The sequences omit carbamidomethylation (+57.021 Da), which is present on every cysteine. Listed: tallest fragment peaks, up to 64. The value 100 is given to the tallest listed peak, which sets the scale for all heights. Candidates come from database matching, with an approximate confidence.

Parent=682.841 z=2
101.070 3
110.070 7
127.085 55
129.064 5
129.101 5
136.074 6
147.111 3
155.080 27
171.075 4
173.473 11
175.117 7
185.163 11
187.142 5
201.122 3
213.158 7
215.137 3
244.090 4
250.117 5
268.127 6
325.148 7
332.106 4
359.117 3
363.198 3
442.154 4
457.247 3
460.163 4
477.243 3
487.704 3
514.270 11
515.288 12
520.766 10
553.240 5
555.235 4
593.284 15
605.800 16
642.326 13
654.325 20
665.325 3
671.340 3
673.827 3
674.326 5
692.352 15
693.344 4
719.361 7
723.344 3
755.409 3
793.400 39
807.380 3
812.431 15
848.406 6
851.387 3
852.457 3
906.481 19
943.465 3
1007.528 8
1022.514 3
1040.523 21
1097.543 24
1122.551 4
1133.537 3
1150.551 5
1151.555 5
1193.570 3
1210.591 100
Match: GPP[+15.9949]GPMGIQGPQGR
Assignment confidence: confident
Close rivals: none in contention
Modifications: oxidation on P3
Matched intensity: 59%
Cleavages seen: 12 of 13
Protein match: Collagen alpha-2(IV) chain-like protein (ROHU_029126, A0A498LX83)
Residues: 1226-1239
Organism: Labeo rohita
Precursor neutral mass: 1363.667 Da
Ion assignments:
- 175.117: y1
- 457.247: y4
- 514.270: y5
- 642.326: y6
- 755.409: y7
- 812.431: y8
- 943.465: y9
- 1040.523: y10
- 520.766: y10^2
- 1097.543: y11
- 1210.591: y12
- 605.800: y12^2
- 654.325: y13^2
- 155.080: b2
- 268.127: b3
- 325.148: b4
- 553.240: b6
- 723.344: b8
- 1133.537: b12
- 1193.570: y12-17
- 250.117: b3-18
- 127.085: a2
- 673.827: precursor-18^2
- 674.326: precursor-17^2
- 171.075: P[+15.9949]G internal
- 101.070: imm. Q

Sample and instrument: Sample organism: Labeo rohita. Sample details: material: intestine tissue; treatment: vehicle (PBS injection); time: 48 hours post infection. Digest: trypsin. MS instrument: Orbitrap Fusion | fragmentation: HCD.